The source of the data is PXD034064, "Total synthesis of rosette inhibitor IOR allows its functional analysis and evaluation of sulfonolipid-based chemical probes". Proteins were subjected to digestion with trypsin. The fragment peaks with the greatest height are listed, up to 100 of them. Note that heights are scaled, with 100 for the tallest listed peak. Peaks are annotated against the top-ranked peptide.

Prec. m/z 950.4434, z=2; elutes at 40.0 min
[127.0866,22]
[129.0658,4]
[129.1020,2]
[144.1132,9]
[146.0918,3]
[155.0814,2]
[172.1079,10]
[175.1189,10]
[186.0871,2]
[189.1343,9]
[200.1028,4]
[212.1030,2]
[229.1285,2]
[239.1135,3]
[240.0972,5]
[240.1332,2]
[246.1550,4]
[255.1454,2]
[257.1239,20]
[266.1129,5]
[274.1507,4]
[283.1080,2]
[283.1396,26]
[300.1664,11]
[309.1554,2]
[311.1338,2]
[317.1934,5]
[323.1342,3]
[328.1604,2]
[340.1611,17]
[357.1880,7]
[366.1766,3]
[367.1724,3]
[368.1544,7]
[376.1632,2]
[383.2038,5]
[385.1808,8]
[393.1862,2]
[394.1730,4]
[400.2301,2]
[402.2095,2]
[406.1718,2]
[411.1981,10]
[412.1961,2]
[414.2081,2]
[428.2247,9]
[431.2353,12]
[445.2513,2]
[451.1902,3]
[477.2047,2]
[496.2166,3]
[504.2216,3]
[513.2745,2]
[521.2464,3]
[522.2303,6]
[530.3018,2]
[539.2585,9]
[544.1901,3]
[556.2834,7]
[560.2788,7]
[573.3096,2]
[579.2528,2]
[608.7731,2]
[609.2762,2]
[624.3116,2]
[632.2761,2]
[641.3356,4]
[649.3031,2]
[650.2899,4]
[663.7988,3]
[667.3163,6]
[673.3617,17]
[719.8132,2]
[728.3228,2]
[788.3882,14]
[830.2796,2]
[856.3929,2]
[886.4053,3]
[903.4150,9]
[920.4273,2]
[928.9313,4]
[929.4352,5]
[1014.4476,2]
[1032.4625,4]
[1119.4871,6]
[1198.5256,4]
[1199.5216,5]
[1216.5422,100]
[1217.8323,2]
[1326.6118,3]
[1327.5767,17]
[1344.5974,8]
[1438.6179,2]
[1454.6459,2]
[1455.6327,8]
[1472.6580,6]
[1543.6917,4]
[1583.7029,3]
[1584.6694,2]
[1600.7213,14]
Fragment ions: y(1) = 175.1189, y(2) = 246.1550, y(3) = 317.1934, y(4) = 431.2353, y(5) = 560.2788, y(6) = 673.3617, y(7) = 788.3882, y(8) = 903.4150, y(9) = 1032.4625, y(10) = 1119.4871, y(11) = 1216.5422, y(11)++ = 608.7731, y(12) = 1344.5974, y(13) = 1472.6580, y(14) = 1543.6917, y(15) = 1600.7213, b(2) = 300.1664, b(3) = 357.1880, b(4) = 428.2247, b(5) = 556.2834, b(14) = 1583.7029, y(2)-NH3 = 229.1285, y(4)-NH3 = 414.2081, y(9)-H2O = 1014.4476, y(11)-H2O = 1198.5256, y(11)-NH3 = 1199.5216, y(12)-NH3 = 1327.5767, y(12)-H2O++ = 663.7988, y(13)-H2O = 1454.6459, y(13)-NH3 = 1455.6327, y(13)-NH3++ = 728.3228, b(2)-NH3 = 283.1396, b(3)-NH3 = 340.1611, b(4)-NH3 = 411.1981, b(5)-NH3 = 539.2585, b(6)-NH3 = 667.3163, a(1) = 144.1132, a(4) = 400.2301, internal GA = 129.0658, internal AQ-CO = 172.1079, internal QG = 186.0871, internal AQ = 200.1028, internal QQ = 257.1239, internal AQQ = 328.1604, internal QGAQ = 385.1808, internal PSEDD = 544.1901, y(11)++ isotope = 609.2762
Match: K[Carbamyl]QGAQQPSEDDIENAAR (0.55); [Carbamyl]-KQGAQQPSEDDIENAAR (0.35)
Protein: Preoptic area regulatory factor 2 (PTSG_00409, F2TWE2)
Location: 356-372
Species: Salpingoeca rosetta
Measured neutral mass: 1898.872 Da